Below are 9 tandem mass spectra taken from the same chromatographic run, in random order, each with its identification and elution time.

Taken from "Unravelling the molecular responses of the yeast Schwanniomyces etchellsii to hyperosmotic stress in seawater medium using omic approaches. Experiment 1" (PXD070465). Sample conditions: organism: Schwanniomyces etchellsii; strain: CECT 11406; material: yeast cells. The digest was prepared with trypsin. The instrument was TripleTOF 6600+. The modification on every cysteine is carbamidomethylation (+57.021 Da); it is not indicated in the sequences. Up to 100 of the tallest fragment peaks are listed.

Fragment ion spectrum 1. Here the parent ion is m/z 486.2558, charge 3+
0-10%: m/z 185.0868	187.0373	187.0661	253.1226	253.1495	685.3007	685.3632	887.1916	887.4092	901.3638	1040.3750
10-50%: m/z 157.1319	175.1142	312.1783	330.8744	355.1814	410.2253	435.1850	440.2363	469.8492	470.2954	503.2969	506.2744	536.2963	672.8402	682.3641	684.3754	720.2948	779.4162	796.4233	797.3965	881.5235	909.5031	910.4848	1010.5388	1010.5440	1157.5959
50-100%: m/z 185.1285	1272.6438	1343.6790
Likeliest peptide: IADFTLNELQHR
Estimated confidence: firm
Peaks accounted for: 312.1783 y2 | 440.2363 y3 | 682.3641 y5 | 1010.5388 y8 | 1157.5959 y9 | 1272.6438 y10 | 1343.6790 y11 | 185.1285 b2 | 536.2963 y4-NH3 | 887.4092 b8-NH3 | 157.1319 a2 | 435.1850 internal-ADFT
Elution time: 21.2 minutes

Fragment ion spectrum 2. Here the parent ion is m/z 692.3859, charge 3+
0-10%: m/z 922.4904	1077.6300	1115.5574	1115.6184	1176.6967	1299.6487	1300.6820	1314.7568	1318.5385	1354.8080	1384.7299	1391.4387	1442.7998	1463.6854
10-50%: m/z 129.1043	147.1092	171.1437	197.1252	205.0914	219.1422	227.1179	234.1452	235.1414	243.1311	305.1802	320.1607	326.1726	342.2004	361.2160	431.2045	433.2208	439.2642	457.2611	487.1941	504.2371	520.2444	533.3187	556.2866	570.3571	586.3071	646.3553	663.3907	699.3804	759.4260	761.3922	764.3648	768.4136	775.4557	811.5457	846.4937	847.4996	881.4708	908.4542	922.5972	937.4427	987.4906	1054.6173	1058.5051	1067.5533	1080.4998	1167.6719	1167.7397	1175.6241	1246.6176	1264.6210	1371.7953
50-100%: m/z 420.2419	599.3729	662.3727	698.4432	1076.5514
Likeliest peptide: VYGAELAGFLDQIVPEILK
Estimated confidence: firm
Peaks accounted for: 599.3729 y5 | 698.4432 y6 | 1054.6173 y9 | 1314.7568 y11 | 1371.7953 y12 | 1442.7998 y13 | 320.1607 b3 | 520.2444 b5 | 761.3922 b8 | 908.4542 b9 | 1264.6210 b12 | 1246.6176 b12-H2O | 235.1414 a2 | 326.1726 internal-VPE
Apparently also in the isolation window: ITELIESIVDDALELSVSK [z=3] - 234.1452 y2 | 662.3727 y6 | 775.4557 y7 | 846.4937 y8 | 1076.5514 y10 | 1175.6241 y11
Elution time: 48.1 minutes

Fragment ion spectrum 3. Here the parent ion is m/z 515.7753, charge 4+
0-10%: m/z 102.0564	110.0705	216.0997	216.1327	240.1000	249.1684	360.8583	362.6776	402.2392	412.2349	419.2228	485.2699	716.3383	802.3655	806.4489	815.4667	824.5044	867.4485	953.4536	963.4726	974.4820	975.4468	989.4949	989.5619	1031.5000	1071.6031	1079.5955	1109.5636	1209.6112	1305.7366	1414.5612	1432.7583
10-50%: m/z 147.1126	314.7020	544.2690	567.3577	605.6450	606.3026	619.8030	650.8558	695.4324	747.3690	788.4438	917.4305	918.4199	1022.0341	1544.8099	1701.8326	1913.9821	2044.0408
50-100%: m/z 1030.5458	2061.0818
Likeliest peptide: HGERFPGLSAGQQQHALVK
Estimated confidence: firm
Peaks accounted for: 147.1126 y1 | 567.3577 y5 | 695.4324 y6 | 412.2349 y7++ | 1079.5955 y10 | 362.6776 b6++ | 1109.5636 b11 | 747.3690 b14++ | 544.2690 b15+++ | 1701.8326 b16 | 605.6450 b17+++ | 1913.9821 b18 | 806.4489 y7-NH3 | 963.4726 b9-H2O | 1030.5458 parent++ | 216.0997 internal-SAG | 102.0564 imm(E) | 110.0705 imm(H)
Elution time: 12.7 minutes

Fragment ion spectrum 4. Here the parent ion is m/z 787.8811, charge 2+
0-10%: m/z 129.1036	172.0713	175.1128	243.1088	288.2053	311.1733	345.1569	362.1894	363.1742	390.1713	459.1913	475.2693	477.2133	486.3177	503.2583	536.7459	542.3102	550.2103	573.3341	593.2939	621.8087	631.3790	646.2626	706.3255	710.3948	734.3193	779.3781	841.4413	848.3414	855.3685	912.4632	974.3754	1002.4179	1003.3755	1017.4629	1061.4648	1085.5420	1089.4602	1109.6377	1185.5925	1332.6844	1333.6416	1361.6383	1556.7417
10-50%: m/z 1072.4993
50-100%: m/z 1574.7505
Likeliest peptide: GNAFICAMHSPTLR
Estimated confidence: firm
Peaks accounted for: 288.2053 y2 | 573.3341 y5 | 710.3948 y6 | 841.4413 y7 | 912.4632 y8 | 1072.4993 y9 | 536.7459 y9++ | 1185.5925 y10 | 593.2939 y10++ | 172.0713 b2 | 243.1088 b3 | 390.1713 b4 | 503.2583 b5 | 734.3193 b7 | 1002.4179 b9 | 1089.4602 b10 | 646.2626 b6-NH3 | 848.3414 b8-NH3 | 1061.4648 a10 | 779.3781 parent-NH3++ | 1574.7505 parent | 345.1569 internal-ICA
Elution time: 20.2 minutes

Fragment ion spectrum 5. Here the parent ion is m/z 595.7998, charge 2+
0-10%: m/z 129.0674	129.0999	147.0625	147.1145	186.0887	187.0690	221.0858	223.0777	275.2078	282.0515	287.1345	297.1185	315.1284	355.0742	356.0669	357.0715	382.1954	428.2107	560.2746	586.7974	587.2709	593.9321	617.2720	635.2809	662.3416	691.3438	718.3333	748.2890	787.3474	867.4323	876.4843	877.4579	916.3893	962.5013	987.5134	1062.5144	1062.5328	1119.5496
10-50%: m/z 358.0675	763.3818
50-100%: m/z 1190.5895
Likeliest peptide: AGGELTEEEKK
Estimated confidence: firm
Peaks accounted for: 147.1145 y1 | 275.2078 y2 | 662.3416 y5 | 763.3818 y6 | 382.1954 y6++ | 876.4843 y7 | 1062.5328 y9 | 1119.5496 y10 | 560.2746 y10++ | 129.0674 b2 | 186.0887 b3 | 315.1284 b4 | 428.2107 b5 | 787.3474 b8 | 916.3893 b9 | 987.5134 y8-H2O | 297.1185 b4-H2O | 287.1345 a4 | 586.7974 parent-H2O++ | 1190.5895 parent
Elution time: 4.7 minutes

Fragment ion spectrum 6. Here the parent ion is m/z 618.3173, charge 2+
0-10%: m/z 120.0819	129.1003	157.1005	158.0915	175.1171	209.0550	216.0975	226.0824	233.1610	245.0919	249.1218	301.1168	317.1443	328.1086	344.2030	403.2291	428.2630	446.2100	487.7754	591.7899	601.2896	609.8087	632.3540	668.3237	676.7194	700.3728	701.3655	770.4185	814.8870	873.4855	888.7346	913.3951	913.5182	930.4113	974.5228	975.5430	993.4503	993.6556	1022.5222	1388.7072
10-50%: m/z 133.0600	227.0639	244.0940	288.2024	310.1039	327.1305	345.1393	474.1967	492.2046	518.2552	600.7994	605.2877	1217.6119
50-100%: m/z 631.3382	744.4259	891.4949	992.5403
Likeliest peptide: DQTFLLDDLR
Estimated confidence: firm
Peaks accounted for: 175.1171 y1 | 288.2024 y2 | 403.2291 y3 | 518.2552 y4 | 631.3382 y5 | 744.4259 y6 | 891.4949 y7 | 992.5403 y8 | 244.0940 b2 | 345.1393 b3 | 492.2046 b4 | 605.2877 b5 | 158.0915 y1-NH3 | 873.4855 y7-H2O | 974.5228 y8-H2O | 487.7754 y8-H2O++ | 226.0824 b2-H2O | 227.0639 b2-NH3 | 327.1305 b3-H2O | 328.1086 b3-NH3 | 474.1967 b4-H2O | 700.3728 b6-H2O | 930.4113 b8-H2O | 216.0975 a2 | 317.1443 a3 | 609.8087 parent-NH3++ | 249.1218 internal-TF | 120.0819 imm(F)
Elution time: 29.4 minutes

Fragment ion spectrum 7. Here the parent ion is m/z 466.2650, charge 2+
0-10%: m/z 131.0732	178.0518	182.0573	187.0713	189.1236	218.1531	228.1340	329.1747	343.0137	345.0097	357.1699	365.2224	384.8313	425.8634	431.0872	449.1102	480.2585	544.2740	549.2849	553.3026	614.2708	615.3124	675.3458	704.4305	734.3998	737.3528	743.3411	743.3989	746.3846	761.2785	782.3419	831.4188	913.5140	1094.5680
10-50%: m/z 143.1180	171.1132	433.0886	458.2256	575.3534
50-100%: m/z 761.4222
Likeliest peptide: GIGEPLFAK
Estimated confidence: firm
Peaks accounted for: 218.1531 y2 | 365.2224 y3 | 575.3534 y5 | 761.4222 y7 | 171.1132 b2 | 228.1340 b3 | 357.1699 b4 | 743.3989 y7-H2O | 143.1180 a2 | 187.0713 internal-GE
Elution time: 20.0 minutes

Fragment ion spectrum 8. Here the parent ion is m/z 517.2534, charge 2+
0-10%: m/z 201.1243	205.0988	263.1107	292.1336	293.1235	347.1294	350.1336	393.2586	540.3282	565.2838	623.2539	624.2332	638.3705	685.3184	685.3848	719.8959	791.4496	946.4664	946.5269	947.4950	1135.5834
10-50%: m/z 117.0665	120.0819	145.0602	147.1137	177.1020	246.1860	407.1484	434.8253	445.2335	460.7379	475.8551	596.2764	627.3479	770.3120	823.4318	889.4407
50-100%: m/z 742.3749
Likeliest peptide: SGFDSFFVK
Estimated confidence: firm
Peaks accounted for: 147.1137 y1 | 246.1860 y2 | 540.3282 y4 | 627.3479 y5 | 742.3749 y6 | 889.4407 y7 | 445.2335 y7++ | 946.4664 y8 | 145.0602 b2 | 292.1336 b3 | 407.1484 b4 | 623.2539 b6-H2O | 770.3120 b7-H2O | 117.0665 a2 | 177.1020 internal-GF-CO | 205.0988 internal-GF | 350.1336 internal-FDS | 120.0819 imm(F)
Elution time: 27.4 minutes

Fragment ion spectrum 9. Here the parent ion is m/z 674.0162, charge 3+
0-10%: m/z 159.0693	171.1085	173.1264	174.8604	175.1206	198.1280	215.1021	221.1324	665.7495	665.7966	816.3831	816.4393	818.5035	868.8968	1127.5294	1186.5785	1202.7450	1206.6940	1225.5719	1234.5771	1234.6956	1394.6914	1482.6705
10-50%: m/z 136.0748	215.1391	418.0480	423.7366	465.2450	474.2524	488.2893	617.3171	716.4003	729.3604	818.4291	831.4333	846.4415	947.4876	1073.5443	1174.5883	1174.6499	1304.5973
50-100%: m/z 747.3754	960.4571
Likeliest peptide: IRFDNTVTIEDVEEALR
Estimated confidence: firm
Peaks accounted for: 175.1206 y1 | 488.2893 y4 | 617.3171 y5 | 716.4003 y6 | 831.4333 y7 | 960.4571 y8 | 1073.5443 y9 | 1174.5883 y10 | 747.3754 b6 | 846.4415 b7 | 947.4876 b8 | 474.2524 b8++ | 729.3604 b6-H2O | 465.2450 b8-H2O++ | 215.1021 internal-DV | 215.1391 internal-TI
Elution time: 32.9 minutes